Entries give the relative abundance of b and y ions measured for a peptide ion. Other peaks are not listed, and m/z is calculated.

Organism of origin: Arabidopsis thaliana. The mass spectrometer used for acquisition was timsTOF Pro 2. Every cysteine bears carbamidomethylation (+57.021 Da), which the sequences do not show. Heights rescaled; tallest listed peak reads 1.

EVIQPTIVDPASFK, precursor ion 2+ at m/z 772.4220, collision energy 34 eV
229.118 <0.837>[b2] 342.202 <0.483>[b3] 381.213 <1.000>[y3] 470.261 <0.219>[b4] 549.303 <0.545>[y5] 664.330 <0.388>[y6] 763.398 <0.421>[y7] 781.445 <0.506>[b7] 977.530 <0.433>[y9] 995.541 <0.292>[b9]
1074.583 <0.758>[y10]

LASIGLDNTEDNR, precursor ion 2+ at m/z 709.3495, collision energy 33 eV
442.266 <0.650>[b5] 533.231 <0.517>[y4] 748.322 <0.325>[y6] 863.349 <1.000>[y7] 1033.454 <0.450>[y9] 1233.571 <0.900>[y11] 1304.608 <0.558>[y12]

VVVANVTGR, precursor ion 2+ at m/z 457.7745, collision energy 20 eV
333.188 <0.267>[y3] 369.250 <0.380>[b4] 432.257 <0.273>[y4] 546.299 <0.326>[y5] 617.337 <1.000>[y6] 716.405 <0.638>[y7] 815.473 <0.436>[y8]

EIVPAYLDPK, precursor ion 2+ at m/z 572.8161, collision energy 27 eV
244.166 <0.542>[y2] 342.202 <0.185>[b3] 635.340 <0.430>[y5] 706.377 <0.092>[y6] 803.430 <1.000>[y7] 902.498 <0.365>[y8]